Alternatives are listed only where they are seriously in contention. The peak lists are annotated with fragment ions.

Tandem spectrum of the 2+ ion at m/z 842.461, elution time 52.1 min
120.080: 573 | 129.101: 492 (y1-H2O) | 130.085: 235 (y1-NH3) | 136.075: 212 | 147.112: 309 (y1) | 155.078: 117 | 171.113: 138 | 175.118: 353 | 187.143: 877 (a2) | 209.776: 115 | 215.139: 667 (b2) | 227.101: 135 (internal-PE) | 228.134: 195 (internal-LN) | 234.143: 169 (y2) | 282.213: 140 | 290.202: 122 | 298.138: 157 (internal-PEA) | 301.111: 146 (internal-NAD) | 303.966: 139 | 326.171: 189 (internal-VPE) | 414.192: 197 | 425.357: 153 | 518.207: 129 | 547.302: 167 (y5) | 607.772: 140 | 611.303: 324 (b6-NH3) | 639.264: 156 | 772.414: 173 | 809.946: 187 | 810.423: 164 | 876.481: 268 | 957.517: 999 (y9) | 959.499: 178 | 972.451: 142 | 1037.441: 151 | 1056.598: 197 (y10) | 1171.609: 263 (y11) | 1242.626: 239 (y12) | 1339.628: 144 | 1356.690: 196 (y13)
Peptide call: TILNADVPEAIEAISK (99%)
Modifications: none
Calculated monoisotopic mass: 1682.9091 Da
Intensity explained: 59%
Backbone bonds with an ion: 9 of 15
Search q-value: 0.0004

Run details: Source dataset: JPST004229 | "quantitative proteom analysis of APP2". The specimen is from Arabidopsis thaliana. The study examines how Rubisco large subunit (RbcL) in Arabidopsis is processed at its N-terminus by chloroplast aminopeptidases (MetAP1C, AMPP2) and the acetyltransferase GNAT7. It asks how disrupting this pathway affects Rubisco assembly, stimulation and stability. This dataset is a quantitative proteome analysis related to AMPP2. Enzymatic digestion was performed using trypsin. Data were collected with HCD fragmentation on Orbitrap Exploris 480.